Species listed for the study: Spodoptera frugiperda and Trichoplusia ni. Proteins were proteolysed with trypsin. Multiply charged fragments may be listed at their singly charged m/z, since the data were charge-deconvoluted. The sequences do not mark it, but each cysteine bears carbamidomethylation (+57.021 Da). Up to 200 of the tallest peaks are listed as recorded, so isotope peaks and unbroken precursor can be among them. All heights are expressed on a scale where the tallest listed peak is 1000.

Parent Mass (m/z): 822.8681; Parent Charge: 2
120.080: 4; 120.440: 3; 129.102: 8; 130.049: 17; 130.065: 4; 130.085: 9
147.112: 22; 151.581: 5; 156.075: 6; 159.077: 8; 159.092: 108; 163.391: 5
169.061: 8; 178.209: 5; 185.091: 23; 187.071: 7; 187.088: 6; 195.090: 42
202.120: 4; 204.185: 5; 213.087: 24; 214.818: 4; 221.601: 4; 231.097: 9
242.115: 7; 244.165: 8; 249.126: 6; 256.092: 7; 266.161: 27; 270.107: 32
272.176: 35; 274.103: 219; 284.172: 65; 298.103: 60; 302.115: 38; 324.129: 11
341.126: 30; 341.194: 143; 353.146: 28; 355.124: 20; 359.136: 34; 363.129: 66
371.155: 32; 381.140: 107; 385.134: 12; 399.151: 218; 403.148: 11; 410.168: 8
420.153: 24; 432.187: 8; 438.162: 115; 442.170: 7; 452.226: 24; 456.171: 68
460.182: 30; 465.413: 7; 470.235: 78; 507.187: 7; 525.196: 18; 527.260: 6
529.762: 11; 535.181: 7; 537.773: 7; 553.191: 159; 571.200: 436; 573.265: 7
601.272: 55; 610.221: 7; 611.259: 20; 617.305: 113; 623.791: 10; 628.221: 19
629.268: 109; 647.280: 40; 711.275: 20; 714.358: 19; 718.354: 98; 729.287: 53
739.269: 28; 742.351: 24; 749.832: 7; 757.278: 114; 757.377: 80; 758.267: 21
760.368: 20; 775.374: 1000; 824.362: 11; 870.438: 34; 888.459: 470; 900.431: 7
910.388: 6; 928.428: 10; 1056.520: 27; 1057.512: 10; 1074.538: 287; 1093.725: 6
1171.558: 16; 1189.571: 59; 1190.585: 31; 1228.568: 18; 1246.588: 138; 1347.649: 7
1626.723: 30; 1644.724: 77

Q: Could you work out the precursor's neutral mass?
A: With 1.00728 as the proton mass, (m/z − 1.00728) × 2 = 1643.722 Da.

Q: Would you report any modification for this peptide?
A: Yes, record cyclisation to pyroglutamate on the N-terminus.

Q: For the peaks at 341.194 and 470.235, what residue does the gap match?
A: The observed gap, 129.041, agrees with the residue mass of glutamate (E), 129.043.

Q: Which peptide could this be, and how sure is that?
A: [Gln->pyro-Glu]-QGETGDWIGTFEGHK, probability 0.99

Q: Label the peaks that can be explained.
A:
m/z 147.112: y1
m/z 284.172: y2
m/z 341.194: y3
m/z 470.235: y4
m/z 617.305: y5
m/z 718.354: y6
m/z 775.374: y7
m/z 888.459: y8
m/z 1074.538: y9
m/z 537.773: y9^2
m/z 1189.571: y10
m/z 1246.588: y11
m/z 623.791: y11^2
m/z 169.061: b2
m/z 298.103: b3
m/z 399.151: b4
m/z 456.171: b5
m/z 571.200: b6
m/z 757.278: b7
m/z 129.102: y1-18
m/z 130.085: y1-17
m/z 266.161: y2-18
m/z 452.226: y4-18
m/z 870.438: y8-18
m/z 1056.520: y9-18
m/z 1171.558: y10-18
m/z 1228.568: y11-18
m/z 381.140: b4-18
m/z 438.162: b5-18
m/z 553.191: b6-18
m/z 739.269: b7-18
m/z 270.107: a3
m/z 371.155: a4
m/z 729.287: a7
m/z 1644.724: p
m/z 159.077: TG internal
m/z 187.071: GE internal
m/z 195.090: GH internal
m/z 213.087: ET-18 internal
m/z 231.097: ET internal
m/z 249.126: TF internal
m/z 256.092: TGD-18 internal
m/z 274.103: TGD internal
m/z 302.115: DW internal
m/z 324.129: EGH internal
m/z 359.136: GDW internal
m/z 403.148: ETGD internal
m/z 460.182: TGDW internal
m/z 120.080: immonium F
m/z 159.092: immonium W

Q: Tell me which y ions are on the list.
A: y1, y2, y3, y4, y5, y6, y7, y8, y9, y10 and y11.

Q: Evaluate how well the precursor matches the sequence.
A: Calc. m/z 822.8681, error 0.0 ppm.

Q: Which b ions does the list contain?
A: b2, b3, b4, b5, b6 and b7.

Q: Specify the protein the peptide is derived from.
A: Serine-threonine kinase receptor-associated protein (LOC118264082, A0A2H1VA67, Spodoptera frugiperda), residues 46 to 60 (not unique: other genes encoding it, 1).